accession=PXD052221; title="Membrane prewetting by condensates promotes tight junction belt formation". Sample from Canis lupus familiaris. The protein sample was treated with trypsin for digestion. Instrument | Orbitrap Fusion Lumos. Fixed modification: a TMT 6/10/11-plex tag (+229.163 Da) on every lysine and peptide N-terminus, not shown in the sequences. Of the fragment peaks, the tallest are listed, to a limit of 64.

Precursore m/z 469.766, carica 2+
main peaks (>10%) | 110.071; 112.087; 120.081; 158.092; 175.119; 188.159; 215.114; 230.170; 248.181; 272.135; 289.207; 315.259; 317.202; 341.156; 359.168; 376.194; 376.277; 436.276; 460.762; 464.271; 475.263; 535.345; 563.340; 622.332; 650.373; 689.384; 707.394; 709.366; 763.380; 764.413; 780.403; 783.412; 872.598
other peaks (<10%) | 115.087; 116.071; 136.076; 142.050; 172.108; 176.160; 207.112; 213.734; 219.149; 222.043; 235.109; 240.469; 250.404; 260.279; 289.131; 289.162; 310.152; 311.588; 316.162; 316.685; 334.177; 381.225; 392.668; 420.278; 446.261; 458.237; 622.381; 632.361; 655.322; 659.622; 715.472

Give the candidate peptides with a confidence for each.
1) SFVSGGR	almost certain

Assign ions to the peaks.
112.087 [Imm-R-NH3], 120.081 [Imm-F], 158.092 [y1-NH3], 175.119 [y1], 215.114 [y2-NH3], 230.170 [intact tag], 272.135 [y3-NH3], 289.162 [y3], 289.207 [a1], 317.202 [b1], 334.177 [internal-FVS], 359.168 [y4-NH3], 376.194 [y4], 436.276 [a2], 446.261 [b2-H2O], 458.237 [y5-NH3], 460.762 [precursor-H2O++], 464.271 [b2], 475.263 [y5], 535.345 [a3], 563.340 [b3], 622.332 [y6], 622.381 [a4], 632.361 [b4-H2O], 650.373 [b4], 689.384 [b5-H2O], 707.394 [b5], 764.413 [b6]

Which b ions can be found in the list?
b1, b2, b3, b4, b5 and b6.

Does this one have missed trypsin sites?
No, none.